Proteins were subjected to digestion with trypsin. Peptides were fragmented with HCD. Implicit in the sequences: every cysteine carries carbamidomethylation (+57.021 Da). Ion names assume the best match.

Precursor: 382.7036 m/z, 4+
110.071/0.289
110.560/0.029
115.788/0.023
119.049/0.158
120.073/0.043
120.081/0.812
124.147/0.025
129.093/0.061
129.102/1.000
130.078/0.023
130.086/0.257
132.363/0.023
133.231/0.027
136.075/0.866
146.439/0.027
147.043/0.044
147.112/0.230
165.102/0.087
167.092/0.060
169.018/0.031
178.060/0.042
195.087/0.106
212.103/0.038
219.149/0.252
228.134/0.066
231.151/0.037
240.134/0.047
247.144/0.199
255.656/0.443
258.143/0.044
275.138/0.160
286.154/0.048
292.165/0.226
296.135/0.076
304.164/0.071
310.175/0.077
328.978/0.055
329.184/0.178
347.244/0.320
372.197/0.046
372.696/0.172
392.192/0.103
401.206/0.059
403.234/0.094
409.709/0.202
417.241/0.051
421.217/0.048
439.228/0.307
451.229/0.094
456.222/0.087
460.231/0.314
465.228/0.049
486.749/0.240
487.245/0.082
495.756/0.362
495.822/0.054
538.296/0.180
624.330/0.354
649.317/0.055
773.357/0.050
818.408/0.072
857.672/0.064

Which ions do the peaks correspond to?
110.071  immonium H
120.081  immonium F
129.102  y1-H2O
130.086  y1-NH3
136.075  immonium Y
147.112  y1
167.092  internal-GH-CO
195.087  internal-GH
219.149  internal-FV-CO
247.144  internal-FV
258.143  y2-H2O
275.138  b2-NH3
292.165  b2
296.135  internal-TGH
372.197  y6-H2O++
409.709  y7++
421.217  b3-H2O
439.228  b3
451.229  y8-H2O++
460.231  y8++
486.749  y9-H2O++
487.245  y9-NH3++
495.756  y9++
538.296  b4
624.330  y5
818.408  y7

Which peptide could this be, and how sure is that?
  YKFVATGHGKYEK [99%]

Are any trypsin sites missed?
After K2 and K10; 2 in total.